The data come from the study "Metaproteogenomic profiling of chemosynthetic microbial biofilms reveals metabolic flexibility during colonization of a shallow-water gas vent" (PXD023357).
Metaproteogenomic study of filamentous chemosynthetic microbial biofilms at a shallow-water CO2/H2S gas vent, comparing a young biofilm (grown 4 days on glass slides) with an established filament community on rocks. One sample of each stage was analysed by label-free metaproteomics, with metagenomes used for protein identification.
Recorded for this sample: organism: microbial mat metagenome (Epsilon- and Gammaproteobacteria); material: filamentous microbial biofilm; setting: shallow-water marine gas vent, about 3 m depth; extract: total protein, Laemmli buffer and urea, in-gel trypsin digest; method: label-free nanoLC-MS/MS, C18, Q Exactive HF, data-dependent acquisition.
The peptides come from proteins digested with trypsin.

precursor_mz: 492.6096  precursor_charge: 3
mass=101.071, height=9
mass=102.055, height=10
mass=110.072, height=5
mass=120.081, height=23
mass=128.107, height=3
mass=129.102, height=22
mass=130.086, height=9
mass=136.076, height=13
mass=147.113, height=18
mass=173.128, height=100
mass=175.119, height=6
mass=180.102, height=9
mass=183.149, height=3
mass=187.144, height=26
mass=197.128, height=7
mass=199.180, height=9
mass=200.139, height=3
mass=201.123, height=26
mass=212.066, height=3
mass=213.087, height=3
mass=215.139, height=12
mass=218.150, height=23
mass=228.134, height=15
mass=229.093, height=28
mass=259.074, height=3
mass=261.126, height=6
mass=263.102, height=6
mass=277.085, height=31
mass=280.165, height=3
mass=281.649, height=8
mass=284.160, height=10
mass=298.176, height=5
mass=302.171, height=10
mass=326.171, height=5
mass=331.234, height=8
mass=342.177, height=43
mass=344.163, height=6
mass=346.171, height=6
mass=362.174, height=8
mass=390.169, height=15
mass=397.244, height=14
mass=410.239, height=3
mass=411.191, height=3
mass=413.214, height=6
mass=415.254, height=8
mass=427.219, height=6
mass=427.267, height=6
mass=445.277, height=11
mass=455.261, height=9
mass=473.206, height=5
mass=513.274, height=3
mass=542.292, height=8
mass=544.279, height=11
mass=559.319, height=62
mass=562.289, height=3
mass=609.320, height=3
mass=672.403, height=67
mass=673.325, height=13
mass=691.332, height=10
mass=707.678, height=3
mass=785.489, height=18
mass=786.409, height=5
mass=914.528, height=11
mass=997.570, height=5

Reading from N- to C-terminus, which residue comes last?
Lysine [K].

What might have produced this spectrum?
TVTLM(+15.99)ELINNIAK
Posterior probability: 99%
Other candidates: none

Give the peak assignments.
a2 (173.128), y6 (672.403), y5 (559.319), int(INN) (342.177), int(M(+15.99)E) (277.085), int(NN) (229.093), int(TL-CO) (187.144), b2 (201.123), y2 (218.150), y1-H2O (129.102), y7 (785.489), y1 (147.113), int(LM(+15.99)E) (390.169), int(IN) (228.134), b4-H2O (397.244), b6-H2O (673.325), int(TL) (215.139), y4 (445.277), b5-H2O (544.279), y8 (914.528), b3 (302.171), b3-H2O (284.160), b6 (691.332), E immonium (102.055), int(LINN) (455.261), y1-NH3 (130.086), b4 (415.254), y3 (331.234), y5-NH3 (542.292), int(TLM(+15.99)) (362.174), int(TL-H2O) (197.128), y4-H2O (427.267), int(LM(+15.99)) (261.126), int(TLM(+15.99)-H2O) (344.163), int(NNIA) (413.214), y9-CH4SO (997.570), b7-H2O (786.409), y5(2+) (280.165), b5 (562.289), int(M(+15.99)E-H2O) (259.074), y2-H2O (200.139)

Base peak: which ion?
m/z 173.128 is labelled a2, which refers to the first 2 residues (TV), charge 1+, minus CO.

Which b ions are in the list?
b2, b3, b4, b5 and b6.

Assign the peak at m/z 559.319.
The signal at m/z 559.319 corresponds to y5, namely the last 5 residues (NNIAK), charge 1+.

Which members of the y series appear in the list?
y1, y2, y3, y4, y5, y6, y7 and y8.